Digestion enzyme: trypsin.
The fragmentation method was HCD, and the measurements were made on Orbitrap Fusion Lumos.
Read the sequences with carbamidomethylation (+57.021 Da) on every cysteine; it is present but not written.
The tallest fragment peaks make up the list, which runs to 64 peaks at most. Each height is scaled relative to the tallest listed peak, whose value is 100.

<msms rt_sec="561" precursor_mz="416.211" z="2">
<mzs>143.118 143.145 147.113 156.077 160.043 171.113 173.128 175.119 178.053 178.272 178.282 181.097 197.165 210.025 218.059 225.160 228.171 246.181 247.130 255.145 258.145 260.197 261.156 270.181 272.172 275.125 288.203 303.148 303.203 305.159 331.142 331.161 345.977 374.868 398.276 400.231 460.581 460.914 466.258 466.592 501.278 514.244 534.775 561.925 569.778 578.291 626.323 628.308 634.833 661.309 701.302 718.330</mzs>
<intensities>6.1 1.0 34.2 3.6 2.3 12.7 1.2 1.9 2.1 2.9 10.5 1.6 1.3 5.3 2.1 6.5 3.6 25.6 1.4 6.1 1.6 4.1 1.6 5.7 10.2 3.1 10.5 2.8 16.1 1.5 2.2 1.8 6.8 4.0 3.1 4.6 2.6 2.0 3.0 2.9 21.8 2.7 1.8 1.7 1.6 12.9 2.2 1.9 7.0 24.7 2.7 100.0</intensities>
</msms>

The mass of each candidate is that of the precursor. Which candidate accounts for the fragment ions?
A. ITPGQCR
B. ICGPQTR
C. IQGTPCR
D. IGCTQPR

D; IGCTQPR. Tally of matched b and y ions: 2 for A, 4 for B, 2 for C and 9 for D.

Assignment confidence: 99%
Marked peaks:
- y6, 718.33
- y5, 661.31
- y4, 501.28
- b2, 171.11
- y2, 272.17
- y2-NH3, 255.15
- a2, 143.12
- y3, 400.23
- a3, 303.15
- y6-NH3, 701.30
- b3, 331.14
- GC internal, 218.06
- y1, 175.12
- y5^2, 331.16